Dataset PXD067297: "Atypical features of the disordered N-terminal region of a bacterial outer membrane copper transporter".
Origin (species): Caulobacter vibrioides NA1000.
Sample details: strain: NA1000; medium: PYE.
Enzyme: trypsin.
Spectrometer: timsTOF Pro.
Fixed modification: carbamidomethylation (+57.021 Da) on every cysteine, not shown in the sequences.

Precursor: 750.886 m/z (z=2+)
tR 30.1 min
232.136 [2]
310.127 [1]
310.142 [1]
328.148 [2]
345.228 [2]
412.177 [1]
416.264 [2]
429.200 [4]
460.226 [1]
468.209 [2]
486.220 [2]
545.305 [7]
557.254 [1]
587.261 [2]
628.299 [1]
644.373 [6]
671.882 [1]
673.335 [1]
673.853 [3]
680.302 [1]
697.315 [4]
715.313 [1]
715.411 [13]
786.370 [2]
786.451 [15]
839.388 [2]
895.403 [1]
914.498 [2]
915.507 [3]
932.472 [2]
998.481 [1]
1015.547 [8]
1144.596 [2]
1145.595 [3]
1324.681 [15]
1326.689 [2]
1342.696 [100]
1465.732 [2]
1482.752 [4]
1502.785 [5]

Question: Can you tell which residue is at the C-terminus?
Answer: Arginine, i.e. R.

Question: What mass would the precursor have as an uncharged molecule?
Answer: 1499.757 Da, found by subtracting 1.00728 from the m/z and multiplying the difference by 2.

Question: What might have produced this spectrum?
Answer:
1. SAPTETQAAVEALGR	99%

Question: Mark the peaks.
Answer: y13 (1342.70) | y13-H2O (1324.68) | y8 (786.45) | y7 (715.41) | y10 (1015.55) | y5 (545.31) | y6 (644.37) | b7-H2O (697.32) | internal PTET (429.20) | y11 iso1 (1145.60) | b8 (786.37) | internal PTE (328.15) | b5-H2O (468.21) | y3 (345.23) | y11 (1144.60) | b6 (587.26) | b5 (486.22) | y9 (914.50) | y2 (232.14) | y4 (416.26) | b9-H2O (839.39) | internal PTETQA (628.30) | b7 (715.31) | internal PTE-H2O (310.14) | internal PTETQ (557.25)